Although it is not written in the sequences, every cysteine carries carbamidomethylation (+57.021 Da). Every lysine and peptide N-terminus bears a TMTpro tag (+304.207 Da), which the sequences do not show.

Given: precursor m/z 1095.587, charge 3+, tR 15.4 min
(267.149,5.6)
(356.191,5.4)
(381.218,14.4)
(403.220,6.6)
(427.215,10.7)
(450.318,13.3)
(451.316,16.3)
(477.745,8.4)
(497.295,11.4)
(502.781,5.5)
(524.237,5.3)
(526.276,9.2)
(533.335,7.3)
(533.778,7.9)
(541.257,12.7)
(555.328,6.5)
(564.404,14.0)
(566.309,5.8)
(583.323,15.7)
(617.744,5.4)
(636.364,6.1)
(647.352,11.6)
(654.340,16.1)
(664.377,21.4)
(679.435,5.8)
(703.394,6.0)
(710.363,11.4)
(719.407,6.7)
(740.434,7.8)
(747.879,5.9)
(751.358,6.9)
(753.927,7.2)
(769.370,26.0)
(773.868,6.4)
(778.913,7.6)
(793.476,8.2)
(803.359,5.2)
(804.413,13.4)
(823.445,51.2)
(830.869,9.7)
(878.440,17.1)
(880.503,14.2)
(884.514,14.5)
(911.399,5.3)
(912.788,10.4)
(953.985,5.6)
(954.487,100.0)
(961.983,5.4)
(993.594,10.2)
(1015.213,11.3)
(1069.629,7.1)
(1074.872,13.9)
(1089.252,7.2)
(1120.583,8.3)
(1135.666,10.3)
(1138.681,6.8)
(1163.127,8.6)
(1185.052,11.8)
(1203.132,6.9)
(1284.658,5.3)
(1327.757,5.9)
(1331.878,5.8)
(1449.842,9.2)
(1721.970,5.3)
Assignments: 451.32 -> y1 +K | 564.40 -> y2 +L | 679.44 -> y3 +D | 793.48 -> y4 +N | 880.50 -> y5 +S | 993.59 -> y6 +I | 497.30 -> y6²⁺ | 1135.67 -> y8 +AA | 1449.84 -> y11 +SQV | 566.31 -> b3 +SSS | 710.36 -> b5 +GS | 823.45 -> b6 +L | 954.49 -> b7 +M | 427.22 -> internal PSLE | 541.26 -> internal PSLEN | 654.34 -> internal PSLENL
Best hit: SSSGSLMPSLENLDLSQVAAISNDLK
Confidence: 90%
Theoretical neutral mass: 3283.7467 Da; Bonds covered: 12 of 25; Protein: Neurofilament light polypeptide (NEFL, P07196); Protein positions: 59-84; Taxon: Homo sapiens; Termini: one end was not made by the enzyme; Stretches of unproven order: S1-S3, G4-S5, P8-L15, S16-V18

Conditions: The sample comes from Homo sapiens. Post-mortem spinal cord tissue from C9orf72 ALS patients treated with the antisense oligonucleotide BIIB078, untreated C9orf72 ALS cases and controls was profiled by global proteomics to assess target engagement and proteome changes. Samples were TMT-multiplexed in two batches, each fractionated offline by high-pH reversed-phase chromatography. Conditions of this sample: run type: fraction series; material: spinal cord tissue; extract: high-pH reversed-phase peptide fraction; fraction: 05. Proteins were subjected to digestion with trypsin. Fragmentation: HCD; instrument: Orbitrap Astral.